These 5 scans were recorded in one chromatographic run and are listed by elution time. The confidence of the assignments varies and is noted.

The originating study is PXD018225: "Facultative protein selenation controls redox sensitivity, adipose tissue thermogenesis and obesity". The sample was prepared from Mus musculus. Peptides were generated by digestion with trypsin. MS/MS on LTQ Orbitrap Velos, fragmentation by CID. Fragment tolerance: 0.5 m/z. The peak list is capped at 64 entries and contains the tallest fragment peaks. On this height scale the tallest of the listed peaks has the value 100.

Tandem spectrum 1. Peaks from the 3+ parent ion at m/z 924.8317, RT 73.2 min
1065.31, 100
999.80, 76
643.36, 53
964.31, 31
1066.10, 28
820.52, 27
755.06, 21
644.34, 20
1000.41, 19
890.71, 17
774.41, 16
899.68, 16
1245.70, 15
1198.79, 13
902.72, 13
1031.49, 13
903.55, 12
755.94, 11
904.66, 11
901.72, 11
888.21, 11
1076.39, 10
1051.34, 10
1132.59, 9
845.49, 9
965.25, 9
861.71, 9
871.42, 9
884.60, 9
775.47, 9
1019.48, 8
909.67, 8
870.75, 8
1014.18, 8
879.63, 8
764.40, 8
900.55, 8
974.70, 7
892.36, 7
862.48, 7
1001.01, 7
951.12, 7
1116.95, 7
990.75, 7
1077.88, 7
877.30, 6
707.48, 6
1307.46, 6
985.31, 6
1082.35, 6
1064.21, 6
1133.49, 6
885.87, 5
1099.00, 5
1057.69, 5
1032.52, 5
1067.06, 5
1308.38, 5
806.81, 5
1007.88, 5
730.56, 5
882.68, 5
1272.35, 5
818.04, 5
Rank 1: [TMT6plex]-VIEGHSMVDESLITGEAMPVAK[TMT6plex] selected as M+1 (probable, 90%)
Backbone bonds with an ion: 9 of 21
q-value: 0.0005
Protein's organism: Mus musculus
Precursor neutral mass: 2771.473 Da (M+1 peak)
Fragment matches: {"1065.31": "b18^2", "999.80": "b17^2", "643.36": "y4", "964.31": "b16^2", "820.52": "b13^2", "755.06": "b12-H2O^2", "644.34": "y4+i", "774.41": "y5", "899.68": "b15^2", "1245.70": "y10", "1198.79": "b21^2", "1031.49": "y8", "1132.59": "y9", "845.49": "y6", "871.42": "b14^2", "775.47": "y5+i", "707.48": "b11^2", "1133.49": "y9+i", "1032.52": "y8+i"}

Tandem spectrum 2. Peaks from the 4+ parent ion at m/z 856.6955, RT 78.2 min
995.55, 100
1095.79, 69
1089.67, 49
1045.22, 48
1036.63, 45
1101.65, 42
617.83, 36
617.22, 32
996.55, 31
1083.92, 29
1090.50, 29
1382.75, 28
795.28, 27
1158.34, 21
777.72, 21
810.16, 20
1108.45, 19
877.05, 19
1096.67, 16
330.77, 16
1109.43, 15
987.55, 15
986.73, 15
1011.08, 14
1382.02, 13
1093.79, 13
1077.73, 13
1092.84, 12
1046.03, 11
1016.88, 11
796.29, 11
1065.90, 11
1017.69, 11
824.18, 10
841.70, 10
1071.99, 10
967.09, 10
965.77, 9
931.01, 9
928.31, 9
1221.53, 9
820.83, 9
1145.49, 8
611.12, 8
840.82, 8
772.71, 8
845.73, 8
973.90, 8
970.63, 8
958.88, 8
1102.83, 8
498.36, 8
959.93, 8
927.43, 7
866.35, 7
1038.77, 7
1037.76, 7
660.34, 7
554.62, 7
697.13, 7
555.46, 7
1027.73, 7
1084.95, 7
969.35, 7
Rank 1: [TMT6plex]-YASEDAELLLVGNK[TMT6plex]LDC[Nethylmaleimide]ETDREISR selected as M+1 (probable, 95%)
Backbone bonds with an ion: 11 of 24
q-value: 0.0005
Protein's organism: Mus musculus
Precursor neutral mass: 3422.753 Da (M+1 peak)
Fragment matches: {"995.55": "y14^2", "1095.79": "b16^2", "1045.22": "y15^2", "1101.65": "y16^2", "617.22": "y9^2", "795.28": "b5", "1158.34": "y17^2", "810.16": "y18^3", "1108.45": "b8", "877.05": "y20^3", "330.77": "y5^2", "1109.43": "b8+i", "1011.08": "y24^3 or b22-H2O^3", "1382.02": "b20^2", "796.29": "b5+i", "967.09": "y13^2", "1221.53": "b9", "772.71": "y17^3", "973.90": "b21^3", "498.36": "b7^2", "866.35": "b6", "660.34": "y5", "697.13": "y15^3"}

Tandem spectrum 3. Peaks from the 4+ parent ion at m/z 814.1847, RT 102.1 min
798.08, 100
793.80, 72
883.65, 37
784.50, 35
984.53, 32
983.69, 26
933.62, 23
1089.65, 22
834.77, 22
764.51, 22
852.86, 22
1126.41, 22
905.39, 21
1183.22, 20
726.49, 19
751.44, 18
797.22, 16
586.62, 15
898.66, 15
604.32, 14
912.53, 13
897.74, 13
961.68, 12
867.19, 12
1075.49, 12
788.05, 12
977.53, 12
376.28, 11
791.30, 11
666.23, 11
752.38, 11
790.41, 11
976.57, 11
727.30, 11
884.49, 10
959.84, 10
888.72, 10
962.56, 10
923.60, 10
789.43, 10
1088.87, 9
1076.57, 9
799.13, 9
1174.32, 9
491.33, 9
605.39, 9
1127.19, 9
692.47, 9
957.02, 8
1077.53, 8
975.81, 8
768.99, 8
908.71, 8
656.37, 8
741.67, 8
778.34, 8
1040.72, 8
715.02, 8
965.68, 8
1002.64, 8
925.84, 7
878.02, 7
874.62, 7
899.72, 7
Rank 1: [TMT6plex]-VVM[Oxidation]ITGDNPLTAC[Nethylmaleimide]HVAQELHFIDK[TMT6plex] selected as M+3 (unlikely, 35%); [TMT6plex]-VVM[Oxidation]ITGDN[Deamidated]PLTAC[Nethylmaleimide]HVAQELHFIDK[TMT6plex] selected as M+2 (unlikely, 35%); [TMT6plex]-VVM[Oxidation]ITGDNPLTAC[Nethylmaleimide]HVAQ[Deamidated]ELHFIDK[TMT6plex] selected as M+2 (unlikely, 15%); anything else (unlikely, 15%)
Precursor neutral mass: 3252.710 Da (M+3 peak)
Fragment matches for the first candidate: {"984.53": "y6-NH3", "983.69": "y14^2", "751.44": "y4", "604.32": "y3", "897.74": "y12^2", "961.68": "b15^2 or b7", "1075.49": "b8", "376.28": "y1", "789.43": "b5", "1088.87": "y16^2", "1076.57": "b8+i", "491.33": "y2", "715.02": "y10^2"}

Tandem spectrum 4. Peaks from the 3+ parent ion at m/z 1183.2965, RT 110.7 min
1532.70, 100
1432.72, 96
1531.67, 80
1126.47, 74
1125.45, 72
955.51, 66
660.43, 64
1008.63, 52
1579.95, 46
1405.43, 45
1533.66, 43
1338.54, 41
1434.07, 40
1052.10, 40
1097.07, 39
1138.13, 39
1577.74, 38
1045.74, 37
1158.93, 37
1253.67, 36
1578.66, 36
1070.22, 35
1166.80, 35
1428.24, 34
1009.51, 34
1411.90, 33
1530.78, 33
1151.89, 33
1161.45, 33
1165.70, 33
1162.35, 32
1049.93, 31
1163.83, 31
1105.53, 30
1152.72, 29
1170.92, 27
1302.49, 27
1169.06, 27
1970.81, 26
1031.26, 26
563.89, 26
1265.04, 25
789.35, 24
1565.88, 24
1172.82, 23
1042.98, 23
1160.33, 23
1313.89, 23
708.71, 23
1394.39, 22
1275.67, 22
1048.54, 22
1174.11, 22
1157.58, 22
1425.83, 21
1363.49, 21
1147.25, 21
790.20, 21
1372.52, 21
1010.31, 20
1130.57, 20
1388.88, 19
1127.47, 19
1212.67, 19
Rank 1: [TMT6plex]-YASIC[Nethylmaleimide]QQNGIVPIVEPEILPDGDHDLK[TMT6plex] selected as M+1 (possible, 60%); anything else (possible, 40%)
Precursor neutral mass: 3546.868 Da (M+1 peak)
Fragment matches: {"1432.72": "b10", "1531.67": "b11", "1125.45": "y8", "1008.63": "y16^2", "1577.74": "y12 or y26^2", "1302.49": "b9-NH3", "789.35": "y12^2", "1130.57": "b7-H2O"}

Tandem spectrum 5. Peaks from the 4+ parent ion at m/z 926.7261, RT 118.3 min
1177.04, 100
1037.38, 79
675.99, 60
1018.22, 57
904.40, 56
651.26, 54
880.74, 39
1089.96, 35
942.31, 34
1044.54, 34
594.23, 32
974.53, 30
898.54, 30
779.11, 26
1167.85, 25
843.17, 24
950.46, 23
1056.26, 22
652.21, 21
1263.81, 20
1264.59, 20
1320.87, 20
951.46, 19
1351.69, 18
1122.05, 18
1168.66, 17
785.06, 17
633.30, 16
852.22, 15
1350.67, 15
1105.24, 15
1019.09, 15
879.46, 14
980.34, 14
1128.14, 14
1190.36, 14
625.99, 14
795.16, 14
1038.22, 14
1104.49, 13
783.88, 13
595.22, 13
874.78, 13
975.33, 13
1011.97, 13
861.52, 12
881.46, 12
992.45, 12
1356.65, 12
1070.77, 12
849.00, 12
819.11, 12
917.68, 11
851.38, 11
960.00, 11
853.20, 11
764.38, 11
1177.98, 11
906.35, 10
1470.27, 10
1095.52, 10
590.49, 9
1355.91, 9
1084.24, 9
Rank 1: [TMT6plex]-M[Oxidation]LPTYVC[Nethylmaleimide]ATPDGTEK[TMT6plex]GDFLALDLGGTNFR selected as M+2 (likely, 80%); [TMT6plex]-MLP[Oxidation]TYVC[Nethylmaleimide]ATPDGTEK[TMT6plex]GDFLALDLGGTNFR selected as M+2 (unlikely, 10%)
Protein's organism: Mus musculus
Precursor neutral mass: 3702.875 Da (M+2 peak)
Fragment matches for the first candidate: {"1177.04": "y20^2", "675.99": "b9^2", "651.26": "y6", "594.23": "y5", "950.46": "b6", "652.21": "y6+i", "1263.81": "b18^2", "633.30": "y6-H2O", "1350.67": "b9", "879.46": "y8", "1128.14": "y19^2", "1190.36": "b17^2", "1104.49": "b15^2", "595.22": "y5+i", "992.45": "y9", "1070.77": "y18^2", "851.38": "b5", "764.38": "y7", "1355.91": "b20^2"}